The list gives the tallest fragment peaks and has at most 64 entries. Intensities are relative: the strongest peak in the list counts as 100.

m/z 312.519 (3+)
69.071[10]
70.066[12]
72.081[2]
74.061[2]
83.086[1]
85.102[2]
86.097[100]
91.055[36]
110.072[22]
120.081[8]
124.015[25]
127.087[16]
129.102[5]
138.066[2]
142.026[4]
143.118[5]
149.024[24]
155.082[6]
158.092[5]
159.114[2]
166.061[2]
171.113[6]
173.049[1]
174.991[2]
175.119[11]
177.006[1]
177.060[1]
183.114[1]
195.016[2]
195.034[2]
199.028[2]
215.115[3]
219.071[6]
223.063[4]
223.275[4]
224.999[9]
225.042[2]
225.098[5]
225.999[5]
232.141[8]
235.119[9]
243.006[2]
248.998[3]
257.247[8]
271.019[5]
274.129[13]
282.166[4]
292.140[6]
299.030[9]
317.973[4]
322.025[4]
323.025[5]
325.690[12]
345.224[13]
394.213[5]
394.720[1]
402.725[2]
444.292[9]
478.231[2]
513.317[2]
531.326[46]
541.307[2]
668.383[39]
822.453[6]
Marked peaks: 70.066 = P immonium, 72.081 = V immonium, 86.097 = L/I immonium, 110.072 = H immonium, 127.087 = int. GP-CO, 143.118 = a2, 155.082 = int. GP, 158.092 = y1-NH3, 171.113 = b2, 175.119 = y1, 215.115 = y2-NH3, 225.098 = int. HS, 232.141 = y2, 235.119 = int. PH, 292.140 = int. GPH, 325.690 = y6-H2O^2, 345.224 = y3, 402.725 = y8-H2O^2, 444.292 = y4, 513.317 = y5-H2O, 531.326 = y5, 668.383 = y6, 822.453 = y8
Proposed peptide: IGPHSVIGR, 99%
Formula: C41H70N14O11
Theoretical neutral mass: 934.5348 Da
Bond coverage: 8 of 8
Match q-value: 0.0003
Organism: Verticillium dahliae
Specificity: one end was not made by the enzyme

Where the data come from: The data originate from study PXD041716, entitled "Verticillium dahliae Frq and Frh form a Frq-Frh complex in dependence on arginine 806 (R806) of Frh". The sample comes from Verticillium dahliae JR2. Mycelia grown 2 days in simulated xylem medium in light; GFP-trap pull-down; chloroform-methanol extraction; trypsin digestion with RapiGest; StageTip cleanup; LC-MS/MS on Q Exactive HF (HCD); MaxQuant/Perseus label-free analysis. Conditions of this sample: strain: JR2; material: mycelium; medium: simulated xylem medium; time: 2 days; extract: GFP pull-down eluate. The proteins were cleaved with trypsin. For these measurements the instrument was Q Exactive HF. Fragment peaks have been charge-reduced to 1+ wherever their charge could be determined.